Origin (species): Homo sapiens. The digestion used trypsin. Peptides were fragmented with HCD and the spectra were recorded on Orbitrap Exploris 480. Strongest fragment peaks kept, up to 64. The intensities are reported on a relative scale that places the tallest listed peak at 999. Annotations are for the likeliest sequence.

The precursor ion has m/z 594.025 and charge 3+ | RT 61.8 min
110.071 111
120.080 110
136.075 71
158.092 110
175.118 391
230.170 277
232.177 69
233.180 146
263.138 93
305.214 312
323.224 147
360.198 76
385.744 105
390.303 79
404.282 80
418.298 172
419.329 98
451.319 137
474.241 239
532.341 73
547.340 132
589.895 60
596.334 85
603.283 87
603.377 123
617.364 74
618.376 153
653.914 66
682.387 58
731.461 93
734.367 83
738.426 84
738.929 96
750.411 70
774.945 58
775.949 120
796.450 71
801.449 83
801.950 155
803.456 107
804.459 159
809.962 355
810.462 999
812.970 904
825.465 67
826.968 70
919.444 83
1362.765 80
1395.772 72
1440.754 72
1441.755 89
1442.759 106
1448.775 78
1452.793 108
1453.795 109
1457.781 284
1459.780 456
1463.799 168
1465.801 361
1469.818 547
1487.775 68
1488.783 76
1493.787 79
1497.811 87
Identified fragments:
| m/z | ion |
|---|---|
| 175.118 | y1 +R |
| 360.198 | y4 +GGA |
| 474.241 | y5 +N |
| 617.364 | y9^2+ |
| 1362.765 | y10 +E |
| 418.298 | b1 +[+304.2071]-L |
| 547.340 | b2 +E |
| 618.376 | b3 +A |
| 731.461 | b4 +L |
| 653.914 | b6^2+ +K[+304.2071]E[+14.0157] |
| 158.092 | y1-NH3 |
| 390.303 | a1 |
| 305.214 | whole tag |
Best match: [+304.2071]-LEALK[+304.2071]E[+14.0157]NGGAR - highly likely, 85%
PTMs: a TMTpro tag on the N-terminus, a TMTpro tag on K5 and methylation on E6
Molecular formula: C65[13C]14H136N18[15N]4O23
Calculated monoisotopic mass: 1779.0500 Da
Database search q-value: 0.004
Source protein: Apolipoprotein A-I (APOA1, P02647)
Residues: 202-212
Precursor neutral mass: 1779.053 Da
Residues the ladder does not order: K5-E6, G8-A10